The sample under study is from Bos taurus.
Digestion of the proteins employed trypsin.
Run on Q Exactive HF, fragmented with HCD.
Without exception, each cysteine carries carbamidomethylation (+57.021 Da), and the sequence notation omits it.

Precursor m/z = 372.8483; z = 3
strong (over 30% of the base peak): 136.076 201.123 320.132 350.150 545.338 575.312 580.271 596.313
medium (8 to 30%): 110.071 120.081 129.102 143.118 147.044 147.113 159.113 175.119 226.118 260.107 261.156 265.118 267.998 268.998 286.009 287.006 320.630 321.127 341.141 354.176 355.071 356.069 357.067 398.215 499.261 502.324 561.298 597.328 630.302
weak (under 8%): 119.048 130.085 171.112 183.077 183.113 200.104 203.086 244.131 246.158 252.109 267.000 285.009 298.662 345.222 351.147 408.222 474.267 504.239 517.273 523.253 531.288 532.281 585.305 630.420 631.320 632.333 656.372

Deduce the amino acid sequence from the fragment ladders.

For precursor m/z 372.8483 and charge 3+: neutral mass 1115.523 Da.

y series read C-terminus first; origin at water plus a proton (19.018):
y1 147.113: +128.095 = K
y(n) 261.156: +114.043 = possibly N, or G + G
y(n) 398.215: +137.059 = H
y(n) 499.261: +101.046 = T
y(n) 596.313: +97.052 = P
From the end of the y ladder to the whole peptide (MH+): 520.22 = a gap (residues unknown)

Putting the steps together: <520.22>PTH<114.043>K. This is not a full sequence.

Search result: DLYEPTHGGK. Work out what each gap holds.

Gap 520.22 -> DLYE (520.217)
Gap 114.043 -> GG (114.043)
Calculated mass 1115.525 Da; observed 1115.523 Da.

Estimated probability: 99%
Fragment matches: 147.113 (y1), 261.156 (y3), 398.215 (y4), 499.261 (y5), 596.313 (y6), 298.662 (y6 2+), 129.102 (y1-H2O), 130.085 (y1-NH3), 244.131 (y3-NH3), 354.176 (y7-H2O 2+), 201.123 (a2), 252.109 (int. HGG), 110.071 (H immonium), 136.076 (Y immonium)